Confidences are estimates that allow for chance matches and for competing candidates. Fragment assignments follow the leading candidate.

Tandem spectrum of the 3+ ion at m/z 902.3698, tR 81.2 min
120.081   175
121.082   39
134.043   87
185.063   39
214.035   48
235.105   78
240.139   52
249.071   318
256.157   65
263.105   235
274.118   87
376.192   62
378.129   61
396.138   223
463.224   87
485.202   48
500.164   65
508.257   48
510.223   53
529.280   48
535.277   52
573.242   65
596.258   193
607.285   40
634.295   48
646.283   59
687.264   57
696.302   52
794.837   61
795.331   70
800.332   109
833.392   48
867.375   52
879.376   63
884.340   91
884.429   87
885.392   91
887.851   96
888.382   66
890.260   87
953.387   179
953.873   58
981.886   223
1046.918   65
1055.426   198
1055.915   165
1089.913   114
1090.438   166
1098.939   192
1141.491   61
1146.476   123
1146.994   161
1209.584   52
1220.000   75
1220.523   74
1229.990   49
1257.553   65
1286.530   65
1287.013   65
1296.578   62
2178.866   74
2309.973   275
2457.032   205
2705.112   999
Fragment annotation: 134.04 is y1 +D; 249.07 is y2 +D; 396.14 is y3 +F; 596.26 is y5 +SL; 800.33 is y7 +GF; 1257.55 is b10; 794.84 is b13^2 +ESD; 887.85 is b15^2 +GE; 953.39 is b16^2 +M; 981.89 is b17^2 +G; 1055.43 is b18^2 +F; 1098.94 is b19^2 +S; 2309.97 is b20 +L; 2457.03 is b21 +F; 1286.53 is b22^2 +D; 378.13 is y3-18; 885.39 is b7-17; 1046.92 is b18-17^2; 2178.87 is b19-18; 1090.44 is b19-17^2; 1146.48 is b20-18^2; 1220.00 is b21-18^2; 1220.52 is b21-17^2; 263.11 is int. FD; 120.08 is Imm-F; 121.08 is Imm-F+i
Candidate: EEEKKEEPEEESDGEMGFSLFDD (0.90)
Modified residues: none
Molecular formula: C113H165N25O50S
Monoisotopic mass: 2704.0858 Da
Precursor mass error: +0.7 ppm
Intensity explained: 51%
Backbone bonds with an ion: 10 of 22

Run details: The study asks how after-ripening, which reduces grain dormancy, changes phosphosignaling in barley embryos during water imbibition. Freshly harvested and after-ripened half-grains were imbibed for 0, 1, 3 and 10 h, and the phosphoproteomes of the dissected embryos were compared. Conditions of this sample: organism: Hordeum vulgare; strain: Golden Promise; material: embryo; extract: phosphopeptide enrichment (HAMMOC, titania). Peptides were generated by digestion with trypsin. MS/MS acquired on TripleTOF 5600.